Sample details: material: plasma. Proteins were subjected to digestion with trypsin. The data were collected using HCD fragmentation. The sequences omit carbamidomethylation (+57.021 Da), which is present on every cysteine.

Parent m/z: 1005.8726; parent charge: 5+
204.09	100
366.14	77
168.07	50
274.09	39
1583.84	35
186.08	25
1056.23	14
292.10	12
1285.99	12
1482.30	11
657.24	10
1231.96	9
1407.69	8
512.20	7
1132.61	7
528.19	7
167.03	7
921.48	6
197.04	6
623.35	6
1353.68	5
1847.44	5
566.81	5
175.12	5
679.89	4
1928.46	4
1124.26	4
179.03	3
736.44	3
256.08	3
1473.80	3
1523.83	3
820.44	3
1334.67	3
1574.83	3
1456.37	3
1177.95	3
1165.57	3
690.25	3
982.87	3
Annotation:
mz,ion
175.12,y1 +R
820.44,y7
921.48,y8 +T
1132.61,b10
566.81,b10++
623.35,b11++ +L
679.89,b12++ +L
736.44,b13++ +L
168.07,ox HexNAc-2H2O
186.08,ox HexNAc-H2O
204.09,ox HexNAc
274.09,ox NeuAc-H2O
292.10,ox NeuAc
366.14,ox HexHexNAc
512.20,ox HexHexNAcFuc
528.19,ox Hex2HexNAc
657.24,ox HexHexNAcNeuAc
1056.23,Y1+++
1177.95,Y3+++
1231.96,Y4+++
1285.99,Y5+++
1482.30,Y0++
1583.84,Y1++
1847.44,Y4++
1928.46,Y5++
Assignment: LSLHRPALEDLLLGSEAN[Glycan:HexNAc4Hex5Fuc1NeuAc1]LTCTLTGLR selected as M+2 (strong)
Modified residues: an N-glycan of composition HexNAc4Hex5Fuc1NeuAc1 on N18 | Molecular formula: C207H348N42O98S | Share of listed intensity explained: 89% | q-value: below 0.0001 | Precursor neutral mass: 5024.327 Da (M+2 peak)